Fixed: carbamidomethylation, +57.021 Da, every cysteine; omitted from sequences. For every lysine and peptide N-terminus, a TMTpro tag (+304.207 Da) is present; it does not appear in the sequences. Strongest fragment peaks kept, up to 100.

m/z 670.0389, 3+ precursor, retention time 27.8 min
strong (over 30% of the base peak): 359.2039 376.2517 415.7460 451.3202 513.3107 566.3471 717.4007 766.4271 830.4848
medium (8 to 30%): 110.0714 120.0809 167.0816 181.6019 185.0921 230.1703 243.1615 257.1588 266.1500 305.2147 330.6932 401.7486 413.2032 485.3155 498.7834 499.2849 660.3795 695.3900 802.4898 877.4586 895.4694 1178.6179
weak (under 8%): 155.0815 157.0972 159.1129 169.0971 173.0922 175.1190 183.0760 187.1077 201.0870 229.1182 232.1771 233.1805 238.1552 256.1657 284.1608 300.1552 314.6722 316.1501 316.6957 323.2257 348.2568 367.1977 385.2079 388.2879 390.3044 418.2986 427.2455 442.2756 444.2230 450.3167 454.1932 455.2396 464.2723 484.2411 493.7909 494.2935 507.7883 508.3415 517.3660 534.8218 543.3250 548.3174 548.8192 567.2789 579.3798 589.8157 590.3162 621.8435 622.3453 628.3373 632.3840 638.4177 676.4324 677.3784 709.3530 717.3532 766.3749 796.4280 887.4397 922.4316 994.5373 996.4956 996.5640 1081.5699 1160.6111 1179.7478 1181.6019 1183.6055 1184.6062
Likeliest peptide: AHFGLPSVEAEDK
Match probability: 0.99
Modifications: only the fixed ones | Chemical formula: C78[13C]14H144N18[15N]4O27 | Calculated monoisotopic mass: 2007.0922 Da | Precursor mass error: +1.3 ppm | Protein's organism: Mus musculus
Explained peaks: 451.32 [y1 +K] | 566.35 [y2 +D] | 695.39 [y3 +E] | 766.43 [y4 +A] | 895.47 [y5 +E] | 994.54 [y6 +V] | 1081.57 [y7 +S] | 1178.62 [y8 +P] | 589.82 [y8++] | 376.25 [b1 +A] | 513.31 [b2 +H] | 257.16 [b2++] | 660.38 [b3 +F] | 330.69 [b3++] | 717.40 [b4 +G] | 359.20 [b4++] | 830.48 [b5 +L] | 415.75 [b5++] | 464.27 [b6++ +P] | 507.79 [b7++ +S] | 621.84 [b9++ +VE] | 677.38 [y3-H2O] | 877.46 [y5-H2O] | 1160.61 [y8-H2O] | 996.56 [b7-H2O] | 498.78 [b7-H2O++] | 548.32 [b8-H2O++] | 348.26 [a1] | 485.32 [a2] | 632.38 [a3] | 802.49 [a5] | 157.10 [internal PS-CO] | 159.11 [internal SV-CO] | 167.08 [internal PS-H2O] | 169.10 [internal SV-H2O] | 173.09 [internal EA-CO] | 183.08 [internal EA-H2O] | 185.09 [internal PS] | 187.11 [internal SV] | 201.09 [internal EA] | 229.12 [internal VE] | 266.15 [internal PSV-H2O] | 284.16 [internal PSV] | 300.16 [internal VEA] | 316.15 [internal SVE] | 413.20 [internal PSVE] | 455.24 [internal HFGL] | 484.24 [internal PSVEA] | 110.07 [imm H] | 120.08 [imm F] | 305.21 [intact tag] | 499.28 [b7-H2O++ iso1] | 622.35 [b9++ iso1]

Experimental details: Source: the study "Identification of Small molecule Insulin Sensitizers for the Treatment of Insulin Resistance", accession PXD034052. Taxon: Mus musculus. Recorded for this sample: multiplex: pooled TMTpro-16plex channels of mixed experimental conditions. Cleavage enzyme: trypsin. Spectra were recorded on Orbitrap Eclipse using HCD fragmentation.